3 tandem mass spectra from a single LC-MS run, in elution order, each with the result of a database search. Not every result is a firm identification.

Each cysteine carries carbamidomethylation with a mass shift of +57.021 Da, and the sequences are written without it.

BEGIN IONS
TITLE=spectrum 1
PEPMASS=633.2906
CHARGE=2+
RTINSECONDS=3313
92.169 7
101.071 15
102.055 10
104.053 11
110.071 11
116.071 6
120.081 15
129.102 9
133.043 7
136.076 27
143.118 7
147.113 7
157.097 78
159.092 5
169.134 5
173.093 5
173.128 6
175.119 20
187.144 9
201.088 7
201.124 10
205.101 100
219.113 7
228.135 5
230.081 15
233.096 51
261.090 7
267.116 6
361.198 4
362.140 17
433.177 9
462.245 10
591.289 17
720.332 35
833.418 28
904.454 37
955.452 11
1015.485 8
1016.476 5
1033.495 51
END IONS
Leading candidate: TMEAQ[+0.9840]AVGDASGK
Probability: 65%
Could also be: another sequence or form 35%
Neutral mass: 1264.567 Da
Explained peaks: a2 = 205.101 | int. VG = 157.097 | b2 = 233.096 | y11 = 1033.495 | y10 = 904.454 | b3 = 362.140 | Imm-M = 104.053 | Imm-E = 102.055 | y1-18 = 129.102 | b4 = 433.177 | y11-18 = 1015.485 | y1 = 147.113 | int. EA = 201.088 | int. ME = 261.090 | int. AVG = 228.135 | int. EA-28 = 173.093

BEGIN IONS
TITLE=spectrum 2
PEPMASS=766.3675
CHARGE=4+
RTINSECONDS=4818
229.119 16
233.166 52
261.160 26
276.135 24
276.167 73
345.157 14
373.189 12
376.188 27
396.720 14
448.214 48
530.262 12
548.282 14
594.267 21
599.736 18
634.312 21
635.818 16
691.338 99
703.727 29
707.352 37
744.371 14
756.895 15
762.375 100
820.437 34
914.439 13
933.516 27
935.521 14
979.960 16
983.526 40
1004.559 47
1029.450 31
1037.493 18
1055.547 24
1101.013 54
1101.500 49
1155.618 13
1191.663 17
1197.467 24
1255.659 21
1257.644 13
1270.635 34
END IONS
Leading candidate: VDAHGNILLAPMDVHN[+0.9840]EMNEVAGSVGDTR
Probability: 75%
Could also be: another sequence or form 25%
Neutral mass: 3061.441 Da
Explained peaks: y8 = 762.375 | y7 = 691.338 | y2 = 276.167 | b20^2 = 1101.500 | y4 = 448.214 | b10 = 1004.559 | b7 = 707.352 | b8 = 820.437 | b9 = 933.516 | b6 = 594.267 | y6 = 634.312 | int. EV = 229.119 | b18^2 = 979.960 | y8-18 = 744.371 | b17^2 = 914.439 | y3-18 = 373.189 | y5-17 = 530.262

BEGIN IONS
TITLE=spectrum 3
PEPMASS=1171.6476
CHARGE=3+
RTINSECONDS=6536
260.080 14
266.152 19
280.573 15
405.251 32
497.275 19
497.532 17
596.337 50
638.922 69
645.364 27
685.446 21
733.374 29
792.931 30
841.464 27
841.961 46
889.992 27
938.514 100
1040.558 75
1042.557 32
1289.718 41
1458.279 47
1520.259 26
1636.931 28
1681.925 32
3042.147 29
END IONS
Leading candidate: VNPSVVPPPLPCAPPLPPPPPTPPPLPPASALSDK with an M+2 precursor
Probability: 60%
Could also be: another sequence or form 40%
Neutral mass: 3511.921 Da (M+2 peak)
Explained peaks: y19^2 = 938.514 | b6 = 596.337 | y29^2 = 1458.279 | y17^2+i = 841.961 | y13 = 1289.718 | y17 = 1681.925 | int. PPPL = 405.251 | y16^2 = 792.931 | y18^2 = 889.992 | y17^2 = 841.464 | y13^2 = 645.364 | b5 = 497.275 | int. APP = 266.152

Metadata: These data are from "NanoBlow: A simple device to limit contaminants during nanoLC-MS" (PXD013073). Origin (species): Mus musculus. The study tests a simple gas-curtain device (NanoBlow) that keeps contaminant ions out of the mass spectrometer inlet during nanoLC-MS. A mouse brain tryptic digest was injected repeatedly at two peptide loads to follow contaminant build-up and peptide identifications over many injections. Whole mouse brain lysed in SDC, reduced/alkylated, trypsin digested, HLB-SPE cleanup; Easy-nLC 1000 with 7 cm C18-AQ column, 12 or 120 min gradients, Q Exactive positive mode, top-15 DDA HCD. Recorded for this sample: material: brain tryptic digest; dose: 100 ng peptide injected. Proteolytic enzyme: trypsin. Instrument: Q Exactive; fragmentation: HCD.